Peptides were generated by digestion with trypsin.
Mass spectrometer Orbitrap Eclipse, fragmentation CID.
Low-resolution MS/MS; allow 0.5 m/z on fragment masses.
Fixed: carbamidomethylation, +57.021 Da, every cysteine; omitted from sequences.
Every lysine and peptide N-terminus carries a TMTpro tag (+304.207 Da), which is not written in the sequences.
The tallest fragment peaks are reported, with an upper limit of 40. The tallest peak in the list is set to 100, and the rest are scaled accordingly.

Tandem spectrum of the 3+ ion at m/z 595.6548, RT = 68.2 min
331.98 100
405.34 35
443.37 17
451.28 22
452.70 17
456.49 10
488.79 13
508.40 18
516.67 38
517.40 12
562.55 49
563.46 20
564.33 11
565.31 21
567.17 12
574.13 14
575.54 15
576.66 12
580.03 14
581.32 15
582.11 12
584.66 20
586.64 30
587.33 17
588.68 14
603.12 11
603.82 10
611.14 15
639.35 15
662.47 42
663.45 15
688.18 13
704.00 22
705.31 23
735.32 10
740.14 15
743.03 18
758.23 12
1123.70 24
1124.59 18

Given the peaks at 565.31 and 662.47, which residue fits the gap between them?
Here the gap is 97.16, a match for proline (P) with its residue mass of 97.05.

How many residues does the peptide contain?
It has 11 residues.

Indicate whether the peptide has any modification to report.
No, there is none to report.

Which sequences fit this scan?
EPGEVCFPGGK
Assignment confidence: firm

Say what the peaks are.
451.28,y_1
508.40,y_2
565.31,y_3
662.47,y_4
331.98,y_4 2+
405.34,y_5 2+
488.79,b_6 2+
1123.70,b_7
562.55,b_7 2+
611.14,b_8 2+
639.35,b_9 2+
663.45,y_4 isotope
1124.59,b_7 isotope

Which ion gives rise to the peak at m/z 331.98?
The peak at m/z 331.98 comes from y_4 2+, that is, the last 4 residues (PGGK), charge 2+.

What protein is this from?
Peroxisomal coenzyme A diphosphatase NUDT7 (Nudt7, Q99P30), residues 67 to 77.

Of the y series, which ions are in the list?
y1, y2, y3, y4 and y5.